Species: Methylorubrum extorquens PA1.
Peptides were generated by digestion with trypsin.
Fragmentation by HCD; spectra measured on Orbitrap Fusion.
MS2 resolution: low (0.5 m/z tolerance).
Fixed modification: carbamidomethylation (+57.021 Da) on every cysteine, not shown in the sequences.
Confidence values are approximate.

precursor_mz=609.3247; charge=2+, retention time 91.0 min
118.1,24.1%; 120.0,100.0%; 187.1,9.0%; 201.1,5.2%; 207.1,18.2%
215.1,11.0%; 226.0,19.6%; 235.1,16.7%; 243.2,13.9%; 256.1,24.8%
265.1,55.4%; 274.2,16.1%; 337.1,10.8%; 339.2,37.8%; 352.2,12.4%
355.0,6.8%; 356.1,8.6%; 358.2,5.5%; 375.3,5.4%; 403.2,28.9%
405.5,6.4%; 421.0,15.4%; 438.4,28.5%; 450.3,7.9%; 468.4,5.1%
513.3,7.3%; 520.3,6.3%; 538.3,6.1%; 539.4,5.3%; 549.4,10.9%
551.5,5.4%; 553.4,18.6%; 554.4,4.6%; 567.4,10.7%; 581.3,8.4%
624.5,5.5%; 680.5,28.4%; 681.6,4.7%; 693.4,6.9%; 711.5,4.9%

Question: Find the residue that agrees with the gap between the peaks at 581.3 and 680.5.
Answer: Observed difference: 99.2. Matching residue: valine (V). Residue mass: 99.1.

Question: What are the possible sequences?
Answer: LEPQLVDASFV [99%]

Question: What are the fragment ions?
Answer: 118.1 (y_1); 120.0 (immonium F); 215.1 (a_2); 243.2 (b_2); 265.1 (y_2); 352.2 (y_3); 450.3 (b_4-H2O); 468.4 (b_4); 520.3 (y_5-H2O); 538.3 (y_5); 553.4 (a_5); 581.3 (b_5); 680.5 (b_6); 681.6 (b_6 13C)

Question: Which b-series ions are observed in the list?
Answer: b2, b4, b5 and b6.

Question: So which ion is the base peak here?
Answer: m/z 120.0 corresponds to immonium F, i.e. the immonium ion of phenylalanine.

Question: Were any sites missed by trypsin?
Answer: No missed cleavages.